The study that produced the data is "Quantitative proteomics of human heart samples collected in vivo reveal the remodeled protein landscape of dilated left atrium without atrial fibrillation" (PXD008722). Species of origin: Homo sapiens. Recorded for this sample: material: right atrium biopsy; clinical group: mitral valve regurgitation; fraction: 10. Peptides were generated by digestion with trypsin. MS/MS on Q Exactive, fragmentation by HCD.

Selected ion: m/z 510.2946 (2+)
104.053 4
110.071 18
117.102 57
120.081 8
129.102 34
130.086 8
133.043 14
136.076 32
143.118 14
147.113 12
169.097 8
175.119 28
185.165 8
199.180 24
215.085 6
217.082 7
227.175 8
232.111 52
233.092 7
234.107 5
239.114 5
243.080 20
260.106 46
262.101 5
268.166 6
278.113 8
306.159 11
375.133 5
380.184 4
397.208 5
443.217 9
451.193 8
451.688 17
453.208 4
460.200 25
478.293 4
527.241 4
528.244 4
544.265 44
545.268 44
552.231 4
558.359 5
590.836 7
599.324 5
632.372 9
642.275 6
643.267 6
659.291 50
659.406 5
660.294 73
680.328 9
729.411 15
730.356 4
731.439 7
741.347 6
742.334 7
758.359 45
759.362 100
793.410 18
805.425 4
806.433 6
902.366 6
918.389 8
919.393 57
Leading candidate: LILKEEM(ox)K, 90%
Mods: oxidation on M7; Molecular formula: C45H82N10O14S; Precursor mass error: +1.4 ppm; Matched intensity: 13%; Bonds covered: 4 of 7; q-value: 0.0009; From protein: Actin-binding LIM protein 3 (ABLIM3, O94929); Location: 525-532; Taxon: Homo sapiens; Precursor neutral mass: 1018.575 Da; Stretches of unproven order: E5-M7
Marked peaks: 129.10 [y1-H2O], 199.18 [a2], 793.41 [y6], 729.41 [y6-CH4SO], 147.11 [y1], 680.33 [y5], 130.09 [y1-NH3], 227.18 [b2], 397.21 [y6++], 478.29 [precursor-CH4SO++], 552.23 [y4], 104.05 [M immonium]
Likely also present: VC(cam)VDTHMR, charge 2, m/z 509.23; its peaks: 175.12 [y1], 260.11 [b2], 306.16 [y2], 443.22 [y3], 544.27 [y4], 659.29 [y5], 758.36 [y6], 918.39 [y7]